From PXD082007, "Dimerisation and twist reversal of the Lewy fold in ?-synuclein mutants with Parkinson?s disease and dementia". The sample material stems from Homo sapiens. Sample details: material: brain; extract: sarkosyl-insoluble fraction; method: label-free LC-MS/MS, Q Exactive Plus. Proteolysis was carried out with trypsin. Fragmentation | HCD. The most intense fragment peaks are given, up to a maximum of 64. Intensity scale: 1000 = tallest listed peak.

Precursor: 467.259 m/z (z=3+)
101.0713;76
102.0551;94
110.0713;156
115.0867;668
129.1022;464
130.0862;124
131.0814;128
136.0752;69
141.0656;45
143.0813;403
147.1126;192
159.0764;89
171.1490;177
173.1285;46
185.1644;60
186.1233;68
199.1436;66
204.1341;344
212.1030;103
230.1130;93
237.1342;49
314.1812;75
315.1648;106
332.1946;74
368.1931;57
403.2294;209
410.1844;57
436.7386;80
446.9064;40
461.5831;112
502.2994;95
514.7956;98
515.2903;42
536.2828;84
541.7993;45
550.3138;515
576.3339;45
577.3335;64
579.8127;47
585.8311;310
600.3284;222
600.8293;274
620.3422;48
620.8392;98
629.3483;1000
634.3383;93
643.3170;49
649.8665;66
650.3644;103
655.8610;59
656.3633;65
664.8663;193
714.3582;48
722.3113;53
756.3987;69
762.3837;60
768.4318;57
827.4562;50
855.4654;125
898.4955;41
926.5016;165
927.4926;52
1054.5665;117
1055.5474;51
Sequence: AASAAQRELVAQGK
ID confidence: 99%
Modifications: none | Theoretical neutral mass: 1398.7579 Da | Explained intensity: 68% | Observed mass: 1398.755 Da | Residues whose order the peaks leave open: Q6-L9
Ion assignments: immonium Q 101.0713 | immonium E 102.0551 | a2 115.0867 | y1-H2O 129.1022 | y1-NH3 130.0862 | int(AS-CO) 131.0814 | int(AS-H2O) 141.0656 | b2 143.0813 | y1 147.1126 | int(AS) 159.0764 | y2-H2O 186.1233 | y2 204.1341 | b3-H2O 212.1030 | b3 230.1130 | y3-H2O 314.1812 | y3-NH3 315.1648 | y3 332.1946 | y4 403.2294 | prec-NH3^3+ 461.5831 | y5 502.2994 | y9^2+ 514.7956 | y10-NH3^2+ 541.7993 | y10^2+ 550.3138 | y11^2+ 585.8311 | y12-H2O^2+ 620.3422 | y12-NH3^2+ 620.8392 | y12^2+ 629.3483 | y13-H2O^2+ 655.8610 | y13-H2O^2+ M+1 656.3633 | y13^2+ 664.8663